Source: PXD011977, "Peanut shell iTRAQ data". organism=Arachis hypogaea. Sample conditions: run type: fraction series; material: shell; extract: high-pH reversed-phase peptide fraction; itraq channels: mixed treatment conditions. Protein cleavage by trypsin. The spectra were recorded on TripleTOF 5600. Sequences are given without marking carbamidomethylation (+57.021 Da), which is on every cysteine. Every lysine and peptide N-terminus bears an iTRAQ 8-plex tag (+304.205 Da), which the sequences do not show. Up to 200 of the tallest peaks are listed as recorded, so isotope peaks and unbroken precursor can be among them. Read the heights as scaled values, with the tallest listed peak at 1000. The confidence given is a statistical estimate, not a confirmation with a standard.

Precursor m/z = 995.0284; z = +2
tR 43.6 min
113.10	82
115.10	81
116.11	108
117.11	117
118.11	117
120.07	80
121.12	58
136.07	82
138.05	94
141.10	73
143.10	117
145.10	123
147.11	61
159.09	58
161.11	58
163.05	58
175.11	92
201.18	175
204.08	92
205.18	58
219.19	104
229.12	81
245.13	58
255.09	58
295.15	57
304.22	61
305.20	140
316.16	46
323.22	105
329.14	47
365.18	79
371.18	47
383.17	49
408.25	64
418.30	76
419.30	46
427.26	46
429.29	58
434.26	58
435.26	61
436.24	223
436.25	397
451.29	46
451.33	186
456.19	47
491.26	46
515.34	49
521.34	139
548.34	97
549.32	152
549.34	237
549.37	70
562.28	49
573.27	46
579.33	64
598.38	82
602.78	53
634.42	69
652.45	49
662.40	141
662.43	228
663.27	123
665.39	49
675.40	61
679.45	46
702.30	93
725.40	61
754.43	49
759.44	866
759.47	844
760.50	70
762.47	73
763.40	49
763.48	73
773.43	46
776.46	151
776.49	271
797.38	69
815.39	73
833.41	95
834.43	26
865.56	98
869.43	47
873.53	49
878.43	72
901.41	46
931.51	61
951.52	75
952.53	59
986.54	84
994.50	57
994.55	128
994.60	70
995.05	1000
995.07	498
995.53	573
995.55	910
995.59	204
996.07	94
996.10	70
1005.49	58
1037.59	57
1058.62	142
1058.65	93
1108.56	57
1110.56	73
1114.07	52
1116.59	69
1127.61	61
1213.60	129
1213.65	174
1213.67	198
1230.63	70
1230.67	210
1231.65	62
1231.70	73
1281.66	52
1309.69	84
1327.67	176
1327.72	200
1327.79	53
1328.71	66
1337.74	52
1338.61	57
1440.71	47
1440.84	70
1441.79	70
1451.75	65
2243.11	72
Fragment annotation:
| m/z | ion |
|---|---|
| 515.34 | y5 |
| 662.40 | y6 |
| 759.44 | y7 |
| 931.51 | y9 |
| 1116.59 | y11 |
| 1213.65 | y12 |
| 1327.67 | y13 |
| 436.25 | b1 |
| 549.34 | b2 |
| 662.43 | b3 |
| 776.46 | b4 |
| 873.53 | b5 |
| 1058.62 | b7 |
| 1230.63 | b9 |
| 1327.72 | b10 |
| 1213.60 | b9-NH3 |
| 1309.69 | b10-H2O |
| 408.25 | a1 |
| 521.34 | a2 |
| 634.42 | a3 |
| 986.54 | p-NH3++ |
| 113.10 | reporter ion |
| 115.10 | reporter ion |
| 116.11 | reporter ion |
| 117.11 | reporter ion |
| 118.11 | reporter ion |
| 121.12 | reporter ion |
Top hit: MLINPNAGDPFALGVR
Conf.: 0.99
Formula: C82[13C]7H145N24[15N]O24S | Bond coverage: 9 of 15 | Measured neutral mass: 1988.042 Da | Residues the ladder does not order: N6-A7, G8-D9, A12-R16